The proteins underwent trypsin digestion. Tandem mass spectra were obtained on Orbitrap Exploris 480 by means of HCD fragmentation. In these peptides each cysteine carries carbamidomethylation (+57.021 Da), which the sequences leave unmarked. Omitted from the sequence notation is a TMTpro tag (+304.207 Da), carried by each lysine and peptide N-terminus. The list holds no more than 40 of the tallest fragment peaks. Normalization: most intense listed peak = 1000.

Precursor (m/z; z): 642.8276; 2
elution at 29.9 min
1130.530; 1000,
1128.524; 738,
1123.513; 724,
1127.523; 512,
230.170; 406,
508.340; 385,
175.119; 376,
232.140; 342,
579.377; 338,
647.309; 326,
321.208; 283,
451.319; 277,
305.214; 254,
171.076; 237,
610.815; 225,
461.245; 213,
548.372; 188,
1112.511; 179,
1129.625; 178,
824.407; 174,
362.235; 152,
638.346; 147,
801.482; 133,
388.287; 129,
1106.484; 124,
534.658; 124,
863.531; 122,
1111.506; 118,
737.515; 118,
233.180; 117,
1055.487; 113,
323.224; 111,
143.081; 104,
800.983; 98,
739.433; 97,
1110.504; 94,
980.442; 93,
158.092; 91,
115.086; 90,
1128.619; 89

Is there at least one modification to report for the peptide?
No, none.

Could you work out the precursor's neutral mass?
It is 1283.641 Da, since (m/z − 1.00728) × 2 gives that value.

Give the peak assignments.
175.119,y1
461.245,y4
647.309,y6
362.235,b1
638.346,b3
824.407,b5
158.092,y1-NH3
305.214,tag ion

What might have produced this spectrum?
GFEGEQGTR (firm)

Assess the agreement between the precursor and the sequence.
The theoretical value, m/z 642.8288, yields a relative error of -1.9 ppm.

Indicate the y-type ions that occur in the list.
y1, y4 and y6.